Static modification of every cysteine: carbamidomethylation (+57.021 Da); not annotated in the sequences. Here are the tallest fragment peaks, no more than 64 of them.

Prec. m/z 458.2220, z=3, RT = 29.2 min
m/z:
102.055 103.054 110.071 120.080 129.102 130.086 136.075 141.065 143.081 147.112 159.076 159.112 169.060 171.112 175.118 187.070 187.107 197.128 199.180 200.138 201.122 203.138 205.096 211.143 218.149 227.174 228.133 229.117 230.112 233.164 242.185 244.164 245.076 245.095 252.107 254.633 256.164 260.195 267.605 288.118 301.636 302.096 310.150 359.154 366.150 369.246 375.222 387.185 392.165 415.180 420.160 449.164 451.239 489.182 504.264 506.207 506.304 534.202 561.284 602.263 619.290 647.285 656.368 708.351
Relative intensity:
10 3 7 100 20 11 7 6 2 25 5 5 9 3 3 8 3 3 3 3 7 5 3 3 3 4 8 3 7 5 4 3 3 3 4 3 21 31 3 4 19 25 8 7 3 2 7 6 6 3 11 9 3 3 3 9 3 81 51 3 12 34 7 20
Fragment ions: 102.055: a1, 110.071: imm. H, 120.080: imm. F, 129.102: y1-H2O, 130.086: y1-NH3, 147.112: y1, 159.076: a2, 169.060: b2-H2O, 187.070: b2, 200.138: internal NI-CO, 201.122: internal DI-CO, 205.096: internal FG, 228.133: internal NI, 229.117: internal DI, 242.185: y2-H2O, 245.076: internal ED, 252.107: internal HN, 260.195: y2, 267.605: b6-H2O^2, 302.096: internal GED, 366.150: internal GGHN, 375.222: y3, 415.180: internal GEDI, 420.160: b5-H2O, 449.164: internal FGED, 504.264: y4, 534.202: b6-H2O, 561.284: y5, 647.285: b7-H2O, 708.351: y6
Top candidate: EGGGHNIFGEDIK
Assignment confidence: 99%
Also possible: none found
Theoretical neutral mass: 1371.6419 Da; Explained intensity: 73%; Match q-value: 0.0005; Precursor neutral mass: 1371.644 Da

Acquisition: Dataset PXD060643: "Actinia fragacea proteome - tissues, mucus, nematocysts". The sample was sourced from Actinia fragacea. Enzymatic digestion was performed using trypsin. The data come from Q Exactive HF.